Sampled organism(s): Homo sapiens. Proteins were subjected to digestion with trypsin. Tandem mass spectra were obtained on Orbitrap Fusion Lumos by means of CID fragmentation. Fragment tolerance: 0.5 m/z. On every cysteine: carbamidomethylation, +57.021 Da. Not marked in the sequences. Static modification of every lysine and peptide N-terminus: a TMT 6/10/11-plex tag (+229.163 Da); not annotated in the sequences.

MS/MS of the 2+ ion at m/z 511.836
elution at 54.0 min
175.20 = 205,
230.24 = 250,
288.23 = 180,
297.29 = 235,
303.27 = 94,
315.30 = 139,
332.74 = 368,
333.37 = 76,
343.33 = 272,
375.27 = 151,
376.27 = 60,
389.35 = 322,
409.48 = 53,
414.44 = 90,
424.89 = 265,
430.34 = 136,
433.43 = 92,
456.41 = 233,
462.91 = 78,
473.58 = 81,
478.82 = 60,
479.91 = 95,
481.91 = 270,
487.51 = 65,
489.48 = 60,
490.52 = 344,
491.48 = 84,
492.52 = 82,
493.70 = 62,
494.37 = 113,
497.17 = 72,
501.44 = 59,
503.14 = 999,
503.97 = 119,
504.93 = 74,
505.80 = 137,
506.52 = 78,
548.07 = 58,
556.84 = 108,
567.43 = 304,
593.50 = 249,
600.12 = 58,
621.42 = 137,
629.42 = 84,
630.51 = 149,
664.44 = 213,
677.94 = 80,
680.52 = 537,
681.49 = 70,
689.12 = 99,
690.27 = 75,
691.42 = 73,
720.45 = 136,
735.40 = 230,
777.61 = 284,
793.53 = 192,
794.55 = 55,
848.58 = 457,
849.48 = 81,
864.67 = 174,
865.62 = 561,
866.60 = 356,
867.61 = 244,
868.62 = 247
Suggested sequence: LLHALAR
Estimated probability: 85%
Competing matches: ILHALAR (5%); LLHAIAR (5%)
Mods: only the fixed ones
Elemental formula: C44[13C]4H84N13[15N]O10
Intensity explained: 42%
Cleavages seen: 6 of 6
Observed mass: 1021.657 Da
Marked peaks, assuming the first: {"175.20": "y1+", "315.30": "a1+", "332.74": "b4++", "343.33": "b1+", "389.35": "b5++", "430.34": "y4+", "456.41": "b2+", "503.14": "p-H2O++", "567.43": "y5+", "593.50": "b3+", "664.44": "b4+", "680.52": "y6+", "681.49": "y6+ M+1", "777.61": "b5+", "848.58": "b6+", "849.48": "b6+ M+1"}